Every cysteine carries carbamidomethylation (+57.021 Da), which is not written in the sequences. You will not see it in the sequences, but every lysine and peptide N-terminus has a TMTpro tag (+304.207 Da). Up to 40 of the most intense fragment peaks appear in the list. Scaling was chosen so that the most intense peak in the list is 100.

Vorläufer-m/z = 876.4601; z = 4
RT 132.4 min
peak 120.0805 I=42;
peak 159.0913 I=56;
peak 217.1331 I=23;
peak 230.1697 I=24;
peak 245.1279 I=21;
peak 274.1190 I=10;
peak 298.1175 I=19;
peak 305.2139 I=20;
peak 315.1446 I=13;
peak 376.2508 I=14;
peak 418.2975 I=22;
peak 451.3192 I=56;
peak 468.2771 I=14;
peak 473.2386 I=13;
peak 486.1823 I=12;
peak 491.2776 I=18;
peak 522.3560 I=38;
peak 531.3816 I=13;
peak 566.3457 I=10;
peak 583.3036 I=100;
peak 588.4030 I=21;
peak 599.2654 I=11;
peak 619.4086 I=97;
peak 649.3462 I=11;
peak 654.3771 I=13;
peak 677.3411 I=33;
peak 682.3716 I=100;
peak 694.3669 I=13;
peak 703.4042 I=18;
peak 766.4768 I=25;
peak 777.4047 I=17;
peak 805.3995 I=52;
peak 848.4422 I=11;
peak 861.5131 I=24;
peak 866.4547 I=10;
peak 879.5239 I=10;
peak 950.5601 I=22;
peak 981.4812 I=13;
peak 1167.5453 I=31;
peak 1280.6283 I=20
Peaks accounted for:
451.3192 → y1
522.3560 → y2
619.4086 → y3
766.4768 → y4
468.2771 → b1
583.3036 → b2
682.3716 → b3
866.4547 → b5
981.4812 → b6
1167.5453 → b8
1280.6283 → b9
848.4422 → b5-H2O
654.3771 → a3
217.1331 → internal PF-CO
245.1279 → internal PF
274.1190 → internal SW
315.1446 → internal WQ
473.2386 → internal PFLD
486.1823 → internal PSN(+0.98)GE
599.2654 → internal PSN(+0.98)GEL
120.0805 → imm F
159.0913 → imm W
305.2139 → intact tag
Assignment: YDVPSN(+0.98)GELWQVSWQPFLDGIFPAK
Reliability: very likely
PTMs: deamidation on N6
Error: +0.2 ppm
Residues whose order the peaks leave open: P4-S5, G7-E8, W10-I21

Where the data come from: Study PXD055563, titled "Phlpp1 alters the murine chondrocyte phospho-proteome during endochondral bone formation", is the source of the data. Biological source: Mus musculus. Sample details: material: chondrocytes; extract: total protein (unenriched); fraction: 01. The peptides result from digestion with trypsin. Acquired on Orbitrap Fusion Lumos.